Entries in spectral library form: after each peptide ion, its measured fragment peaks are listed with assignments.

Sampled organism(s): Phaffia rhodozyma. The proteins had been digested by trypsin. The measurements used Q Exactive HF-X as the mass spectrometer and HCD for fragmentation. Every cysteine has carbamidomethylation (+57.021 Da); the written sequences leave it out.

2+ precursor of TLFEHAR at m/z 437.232
110.071=0.018 = Imm-H
120.081=0.103 = Imm-F
142.122=0.014
143.118=0.037
159.112=0.011
169.133=0.018
175.119=0.083 = y(1)+
187.144=1.000 = a(2)+
192.111=0.040
209.103=0.012 = HA internal
215.139=0.181 = b(2)+
233.165=0.031
246.156=0.053 = y(2)+
247.627=0.018 = y(4)-H2O++
249.123=0.035 = FE-CO internal
256.632=0.011 = y(4)++
277.118=0.025 = FE internal
312.156=0.012
330.166=0.172 = y(5)++
362.207=0.010 = b(3)+
366.188=0.029 = y(3)-NH3+
383.215=0.214 = y(3)+
386.708=0.065 = y(6)++
414.177=0.028 = FEH internal
428.226=0.015 = precursor-H2O++
485.214=0.012 = FEHA internal
494.246=0.022 = y(4)-H2O+
512.257=0.237 = y(4)+
641.315=0.012 = y(5)-H2O+
642.299=0.050 = y(5)-NH3+
659.325=0.853 = y(5)+
772.408=0.037 = y(6)+
Conf.: 99%

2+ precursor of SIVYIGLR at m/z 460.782
110.071=0.014
128.107=0.040
136.076=0.058 = Imm-Y
158.092=0.024 = y(1)-NH3+
173.128=1.000 = a(2)+
175.119=0.084 = y(1)+
185.165=0.012
201.123=0.430 = b(2)+
216.648=0.011
235.119=0.027
235.144=0.094 = VY-CO internal
249.159=0.015
255.170=0.017
260.197=0.010
263.139=0.064 = VY internal
271.176=0.014 = y(2)-NH3+
272.171=0.010
288.203=0.010 = y(2)+
300.192=0.079 = b(3)+
322.698=0.023
328.198=0.053 = y(3)-NH3+
334.175=0.015 = YIG internal
345.224=0.138 = y(3)+
441.281=0.031 = y(4)-NH3+
458.308=0.250 = y(4)+
547.335=0.015
604.345=0.017 = y(5)-NH3+
621.371=0.499 = y(5)+
644.387=0.049
703.414=0.011 = y(6)-NH3+
720.439=0.738 = y(6)+
Conf.: 99%